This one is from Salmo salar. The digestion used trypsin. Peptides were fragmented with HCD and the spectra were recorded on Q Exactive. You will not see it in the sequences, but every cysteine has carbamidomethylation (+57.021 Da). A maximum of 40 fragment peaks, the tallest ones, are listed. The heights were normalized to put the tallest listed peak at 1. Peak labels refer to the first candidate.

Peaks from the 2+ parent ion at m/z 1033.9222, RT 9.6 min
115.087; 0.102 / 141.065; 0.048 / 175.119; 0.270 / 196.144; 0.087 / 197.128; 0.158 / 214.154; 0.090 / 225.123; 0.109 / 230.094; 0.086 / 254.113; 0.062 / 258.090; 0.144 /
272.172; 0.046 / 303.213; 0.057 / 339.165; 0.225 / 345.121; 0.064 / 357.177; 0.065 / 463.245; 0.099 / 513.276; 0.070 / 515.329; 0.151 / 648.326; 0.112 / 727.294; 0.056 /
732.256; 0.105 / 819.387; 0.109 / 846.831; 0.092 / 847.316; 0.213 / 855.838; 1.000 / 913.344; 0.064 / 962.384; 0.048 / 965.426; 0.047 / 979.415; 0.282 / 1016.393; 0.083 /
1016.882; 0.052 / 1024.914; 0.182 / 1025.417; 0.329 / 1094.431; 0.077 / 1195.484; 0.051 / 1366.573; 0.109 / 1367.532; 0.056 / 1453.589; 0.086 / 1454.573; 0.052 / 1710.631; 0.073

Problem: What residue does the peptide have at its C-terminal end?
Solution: Arginine, i.e. R.

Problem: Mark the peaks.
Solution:
y1 +R: 175.12
y2 +K: 303.21
y3 +C: 463.25
y5 +GQ: 648.33
y7 +GN: 819.39
y8 +C: 979.42
y9 +D: 1094.43
y10 +T: 1195.48
y12 +GN: 1366.57
y13 +S: 1453.59
y13++: 727.29
y15++ +PC: 855.84
y16++ +D: 913.34
b3 +QLD: 357.18
y8-NH3: 962.38
y15-H2O++: 846.83
y15-NH3++: 847.32
b2-NH3: 225.12
b3-H2O: 339.17
a2: 214.15
precursor-H2O++: 1024.91
precursor-NH3++: 1025.42
int(PC-CO): 230.09
int(PC): 258.09
int(PCS): 345.12

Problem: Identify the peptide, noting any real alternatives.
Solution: QLDPCSGNTDCGNGQCKR (confidence 0.99)